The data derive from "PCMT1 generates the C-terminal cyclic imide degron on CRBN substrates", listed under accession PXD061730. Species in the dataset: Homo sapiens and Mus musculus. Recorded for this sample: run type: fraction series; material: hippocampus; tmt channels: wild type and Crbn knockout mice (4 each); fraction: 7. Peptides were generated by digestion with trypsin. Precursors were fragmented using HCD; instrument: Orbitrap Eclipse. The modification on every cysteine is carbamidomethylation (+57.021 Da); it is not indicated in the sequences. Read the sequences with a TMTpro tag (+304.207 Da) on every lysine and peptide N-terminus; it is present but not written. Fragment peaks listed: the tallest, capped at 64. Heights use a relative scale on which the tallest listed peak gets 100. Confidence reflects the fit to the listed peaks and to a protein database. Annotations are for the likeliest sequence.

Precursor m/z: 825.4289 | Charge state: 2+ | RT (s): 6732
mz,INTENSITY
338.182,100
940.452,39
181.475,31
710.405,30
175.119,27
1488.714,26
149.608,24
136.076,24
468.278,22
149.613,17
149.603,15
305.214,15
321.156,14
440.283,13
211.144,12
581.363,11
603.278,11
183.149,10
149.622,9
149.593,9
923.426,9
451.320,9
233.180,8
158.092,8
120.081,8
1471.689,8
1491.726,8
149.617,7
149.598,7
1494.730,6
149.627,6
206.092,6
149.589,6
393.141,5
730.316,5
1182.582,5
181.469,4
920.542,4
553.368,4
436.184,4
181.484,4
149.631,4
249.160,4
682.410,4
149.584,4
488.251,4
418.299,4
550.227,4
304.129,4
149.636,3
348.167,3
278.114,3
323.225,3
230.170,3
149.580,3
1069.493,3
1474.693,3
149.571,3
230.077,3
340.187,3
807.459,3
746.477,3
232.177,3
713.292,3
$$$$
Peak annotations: [(136.076, "imm(Y)"), (158.092, "y1-NH3+"), (175.119, "y1+"), (183.149, "internal PL-CO"), (211.144, "internal PL"), (230.077, "internal ND"), (278.114, "internal YN"), (305.214, "cleaved tag"), (321.156, "y2-NH3+"), (338.182, "y2+"), (340.187, "internal LEP"), (393.141, "internal YND"), (436.184, "y3-NH3+"), (440.283, "a1+"), (468.278, "b1+"), (488.251, "internal PLYN"), (550.227, "y4-NH3+"), (553.368, "a2+"), (581.363, "b2+"), (603.278, "internal PLYND"), (682.410, "a3+"), (710.405, "b3+"), (713.292, "y5-NH3+"), (730.316, "y5+"), (807.459, "b4+"), (920.542, "b5+"), (923.426, "y7-NH3+"), (940.452, "y7+"), (1069.493, "y8+"), (1182.582, "y9+")]
Potential peptides: {"YLEPLYNDYR": "99%"}
Error: +0.7 ppm; Matched intensity: 60%; Order not shown by the fragments: Y6-D8